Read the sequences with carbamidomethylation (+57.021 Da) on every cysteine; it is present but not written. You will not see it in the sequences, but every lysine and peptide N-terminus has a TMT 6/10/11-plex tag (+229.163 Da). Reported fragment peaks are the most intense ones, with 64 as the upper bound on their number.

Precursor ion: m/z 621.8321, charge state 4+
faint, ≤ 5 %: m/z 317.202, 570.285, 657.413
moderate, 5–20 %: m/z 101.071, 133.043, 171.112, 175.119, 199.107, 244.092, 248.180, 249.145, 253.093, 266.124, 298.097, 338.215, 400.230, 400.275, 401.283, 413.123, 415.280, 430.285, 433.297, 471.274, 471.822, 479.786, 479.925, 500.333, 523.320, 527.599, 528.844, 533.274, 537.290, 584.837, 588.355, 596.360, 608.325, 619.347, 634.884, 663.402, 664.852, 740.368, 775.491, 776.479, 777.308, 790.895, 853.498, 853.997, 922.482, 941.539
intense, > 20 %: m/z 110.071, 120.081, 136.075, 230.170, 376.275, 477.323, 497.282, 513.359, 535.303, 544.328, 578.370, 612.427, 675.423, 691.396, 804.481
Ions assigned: 376.275 -> y1 +K, 477.323 -> y2 +T, 578.370 -> y3 +T, 675.423 -> y4 +P, 338.215 -> y4++, 317.202 -> b1 +S, 430.285 -> b2 +I, 544.328 -> b3 +N, 691.396 -> b4 +F, 804.481 -> b5 +L, 941.539 -> b6 +H, 471.274 -> b6++, 535.303 -> b7++ +Q, 584.837 -> b8++ +V, 664.852 -> b9++ +C, 790.895 -> b11++ +HD, 527.599 -> b11+++, 570.285 -> b12+++ +Q, 657.413 -> y4-H2O, 663.402 -> a4, 171.112 -> int TP-CO, 199.107 -> int TP, 244.092 -> int DQ, 253.093 -> int HD, 266.124 -> int HQ, 298.097 -> int CH, 413.123 -> int CHD, 101.071 -> immonium Q, 110.071 -> immonium H, 120.081 -> immonium F, 133.043 -> immonium C(cam), 230.170 -> intact tag
First choice: SINFLHQVCHDQTPTTK
P(correct): 99%
PTMs: only the fixed ones | Mass error: -0.2 ppm | Matched intensity: 64% | Cleavages seen: 15 of 16 | Observed mass: 2483.299 Da

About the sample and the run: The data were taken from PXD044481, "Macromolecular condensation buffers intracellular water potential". The sample was obtained from Mus musculus. Proteins were digested with trypsin. Fragmentation: HCD; instrument: Q Exactive.